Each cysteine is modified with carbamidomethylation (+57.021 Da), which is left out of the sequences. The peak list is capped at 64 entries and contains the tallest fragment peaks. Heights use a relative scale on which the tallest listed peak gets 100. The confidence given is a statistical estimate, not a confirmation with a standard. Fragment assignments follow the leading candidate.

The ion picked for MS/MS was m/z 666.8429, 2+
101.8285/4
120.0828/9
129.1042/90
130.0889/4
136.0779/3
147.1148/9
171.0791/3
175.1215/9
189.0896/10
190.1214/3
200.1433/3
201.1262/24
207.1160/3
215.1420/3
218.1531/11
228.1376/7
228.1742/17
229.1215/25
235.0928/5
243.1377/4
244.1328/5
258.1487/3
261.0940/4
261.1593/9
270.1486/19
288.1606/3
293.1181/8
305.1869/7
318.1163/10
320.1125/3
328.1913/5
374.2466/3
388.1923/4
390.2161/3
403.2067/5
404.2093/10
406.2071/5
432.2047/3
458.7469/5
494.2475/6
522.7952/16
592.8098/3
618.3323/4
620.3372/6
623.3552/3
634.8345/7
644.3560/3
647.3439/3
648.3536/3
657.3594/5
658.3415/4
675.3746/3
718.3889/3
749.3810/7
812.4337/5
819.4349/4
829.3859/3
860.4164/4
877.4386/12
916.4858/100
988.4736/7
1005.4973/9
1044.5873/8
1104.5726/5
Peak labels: 147.1148: y1, 218.1531: y2, 305.1869: y3, 620.3372: y6, 749.3810: y7, 877.4386: y8, 1005.4973: y9, 1104.5726: y10, 229.1215: b2, 328.1913: b3, 129.1042: y1-H2O, 130.0889: y1-NH3, 200.1433: y2-H2O, 288.1606: y3-NH3, 860.4164: y8-NH3, 988.4736: y9-NH3, 494.2475: y9-H2O(2+), 201.1262: a2, 258.1487: int. VSA
Putative peptide: DIVQQESEVSAK
Confidence: 0.99
Modifications: none | Calculated monoisotopic mass: 1331.6569 Da | Intensity explained: 41% | Observed mass: 1331.671 Da | Residues whose order the peaks leave open: D1-I2, S7-V9

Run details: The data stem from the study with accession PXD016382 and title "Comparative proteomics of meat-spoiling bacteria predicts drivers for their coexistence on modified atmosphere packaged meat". Recorded for this sample: material: bacterial cells; medium: meat simulation medium; time: exponential growth phase. The protease here was trypsin. Spectra were acquired by HCD fragmentation; the instrument was Q Exactive HF-X.